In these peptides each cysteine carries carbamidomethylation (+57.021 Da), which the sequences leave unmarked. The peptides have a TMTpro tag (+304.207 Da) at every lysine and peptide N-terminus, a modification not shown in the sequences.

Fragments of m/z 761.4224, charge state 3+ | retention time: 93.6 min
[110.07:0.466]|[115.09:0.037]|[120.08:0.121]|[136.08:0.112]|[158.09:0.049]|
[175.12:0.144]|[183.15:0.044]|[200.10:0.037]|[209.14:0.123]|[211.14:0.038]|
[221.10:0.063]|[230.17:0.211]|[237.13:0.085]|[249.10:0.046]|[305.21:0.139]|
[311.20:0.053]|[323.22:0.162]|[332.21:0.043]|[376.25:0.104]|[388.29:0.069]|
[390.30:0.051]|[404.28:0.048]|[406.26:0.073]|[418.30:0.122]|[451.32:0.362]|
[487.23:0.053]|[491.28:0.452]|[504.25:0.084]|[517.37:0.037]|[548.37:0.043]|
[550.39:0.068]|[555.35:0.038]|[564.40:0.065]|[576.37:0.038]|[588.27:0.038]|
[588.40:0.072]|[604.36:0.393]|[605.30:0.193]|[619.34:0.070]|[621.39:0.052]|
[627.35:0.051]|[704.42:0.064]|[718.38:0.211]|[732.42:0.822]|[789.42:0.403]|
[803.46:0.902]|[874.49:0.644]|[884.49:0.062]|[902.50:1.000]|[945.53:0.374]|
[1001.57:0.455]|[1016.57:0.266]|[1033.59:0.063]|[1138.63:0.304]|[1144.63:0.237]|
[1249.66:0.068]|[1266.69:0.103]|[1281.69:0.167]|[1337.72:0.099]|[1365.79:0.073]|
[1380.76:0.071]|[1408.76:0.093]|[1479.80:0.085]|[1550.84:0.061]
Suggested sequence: ADLQAAAAQHVLALTGAGSGR
Confidence in the match: firm, 99%
Not ruled out: none found
Modifications: only the fixed ones | Formula: C91[13C]7H165N29[15N]2O31 | Mass error: -0.4 ppm | Intensity explained: 80% | Bonds covered: 16 of 20 | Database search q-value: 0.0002 | Source protein: Protein HGH1 homolog (Hgh1, Q8C3I8) | Protein positions: 40-60 | Residues whose order the peaks leave open: G16-G20
Annotation: imm H = 110.07, y1-17 = 158.09, y1 = 175.12, int QA = 200.10, int HV-28 = 209.14, int HV = 237.13, whole tag = 305.21, b1 = 376.25, y6-17 = 487.23, b2 = 491.28, y6 = 504.25, a3 = 576.37, y7-17 = 588.27, b3 = 604.36, y7 = 605.30, a4 = 704.42, y8 = 718.38, b4 = 732.42, y9 = 789.42, b5 = 803.46, b6 = 874.49, y10-18 = 884.49, y10 = 902.50, b7 = 945.53, y11 = 1001.57, b8 = 1016.57, y12 = 1138.63, b9 = 1144.63, y13-17 = 1249.66, y13 = 1266.69, b10 = 1281.69, y14 = 1337.72, b11 = 1380.76, y15 = 1408.76, y16 = 1479.80, y17 = 1550.84

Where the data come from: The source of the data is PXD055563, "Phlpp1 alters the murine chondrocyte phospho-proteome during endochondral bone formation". The sample comes from Mus musculus. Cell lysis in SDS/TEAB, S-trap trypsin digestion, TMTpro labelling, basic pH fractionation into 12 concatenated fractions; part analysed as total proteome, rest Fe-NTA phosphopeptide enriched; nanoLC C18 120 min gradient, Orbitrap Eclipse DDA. The sample: material: chondrocytes; extract: total protein (unenriched); fraction: 03. The sample was digested using trypsin.